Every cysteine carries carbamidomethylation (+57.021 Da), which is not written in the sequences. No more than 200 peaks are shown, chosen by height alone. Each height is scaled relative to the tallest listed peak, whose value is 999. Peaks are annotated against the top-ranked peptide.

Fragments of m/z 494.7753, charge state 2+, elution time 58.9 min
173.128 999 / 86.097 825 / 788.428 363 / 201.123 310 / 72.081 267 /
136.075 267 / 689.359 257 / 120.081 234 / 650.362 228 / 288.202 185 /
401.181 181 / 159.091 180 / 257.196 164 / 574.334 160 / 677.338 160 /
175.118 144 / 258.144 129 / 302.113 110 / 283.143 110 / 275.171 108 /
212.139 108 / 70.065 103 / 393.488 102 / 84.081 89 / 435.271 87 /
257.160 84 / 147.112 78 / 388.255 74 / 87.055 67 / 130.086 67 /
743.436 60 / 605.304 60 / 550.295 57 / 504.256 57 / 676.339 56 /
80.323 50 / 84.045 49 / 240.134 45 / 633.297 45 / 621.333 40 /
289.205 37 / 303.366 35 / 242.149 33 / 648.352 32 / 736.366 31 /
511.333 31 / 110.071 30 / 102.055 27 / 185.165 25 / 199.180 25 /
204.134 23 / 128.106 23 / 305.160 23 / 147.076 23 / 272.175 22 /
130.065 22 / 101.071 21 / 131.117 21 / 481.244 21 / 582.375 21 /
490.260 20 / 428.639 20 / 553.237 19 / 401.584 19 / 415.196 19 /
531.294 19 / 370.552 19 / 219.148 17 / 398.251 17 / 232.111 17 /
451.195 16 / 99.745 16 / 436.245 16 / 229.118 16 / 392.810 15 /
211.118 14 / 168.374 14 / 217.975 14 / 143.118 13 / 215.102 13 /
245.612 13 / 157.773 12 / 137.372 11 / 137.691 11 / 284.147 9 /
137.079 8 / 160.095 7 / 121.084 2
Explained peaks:
y1 147.11
y2 275.17
y3 388.26
y4 574.33
y5 689.36
y6 788.43
b2 201.12
y1-NH3 130.09
y2-H2O 257.16
y2-NH3 258.14
a2 173.13
internal VD 215.10
internal IQ 242.15
internal DW 302.11
internal VDW 401.18
internal DWI 415.20
V immonium 72.08
Q-NH3 immonium 84.05
K-NH3 immonium 84.08
L/I immonium 86.10
Q immonium 101.07
W immonium 159.09
W immonium isotope 160.10
Shortlist:
1) SLVDWIQK, 99%
Modifications: none; Precursor error: -2.9 ppm; Share of listed intensity explained: 58%; Bonds covered: 6 of 7; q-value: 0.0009; Precursor neutral mass: 987.536 Da; Residues whose order the peaks leave open: S1-L2
Likely interfering peptide: ARFEELNADLFR, 3+, precursor 494.26. Ions: y1 175.12, y3 435.27, b4 504.26, y4 550.30, y5 621.33, b5 633.30

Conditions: The sample material stems from Schistosoma mansoni. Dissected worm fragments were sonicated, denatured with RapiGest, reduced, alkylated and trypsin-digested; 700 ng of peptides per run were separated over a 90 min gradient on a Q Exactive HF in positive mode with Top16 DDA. The sample: material: esophageal fragment of adult worm; time: adult, 45 days after mouse infection. The protease used was trypsin. The measurements were made on Q Exactive HF.